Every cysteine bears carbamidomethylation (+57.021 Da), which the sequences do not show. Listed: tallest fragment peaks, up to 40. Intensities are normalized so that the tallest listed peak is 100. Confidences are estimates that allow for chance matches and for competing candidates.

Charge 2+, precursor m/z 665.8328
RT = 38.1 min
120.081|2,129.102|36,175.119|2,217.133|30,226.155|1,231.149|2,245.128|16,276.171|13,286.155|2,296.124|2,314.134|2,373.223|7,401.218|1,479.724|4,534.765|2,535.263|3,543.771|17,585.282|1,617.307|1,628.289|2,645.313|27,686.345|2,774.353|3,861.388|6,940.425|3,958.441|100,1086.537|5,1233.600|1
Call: PFKPSEPGANMR
Reliability: 0.99
Mods: none | Elemental formula: C58H91N17O17S | Calculated monoisotopic mass: 1329.6500 Da | Precursor mass error: +0.8 ppm | Backbone bonds with an ion: 7 of 11 | Protein match: Coiled-coil domain-containing protein 146 (CCDC146, Q8IYE0) | Location: 932-943 | Organism: Homo sapiens | Residues the ladder does not order: P7-M11
Peak annotations: F immonium (120.081), y1 (175.119), a2 (217.133), internal KP (226.155), b2 (245.128), internal FK (276.171), internal PSE-H2O (296.124), internal PSE (314.134), b3 (373.223), y9++ (479.724), y10-H2O++ (534.765), y10-NH3++ (535.263), y10++ (543.771), y11++ (617.307), y6-NH3 (628.289), y6 (645.313), b6 (686.345), y7 (774.353), y8 (861.388), y9-H2O (940.425), y9 (958.441), y10 (1086.537), y11 (1233.600)

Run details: Sample source (organism): Homo sapiens. Ions fragmented via HCD.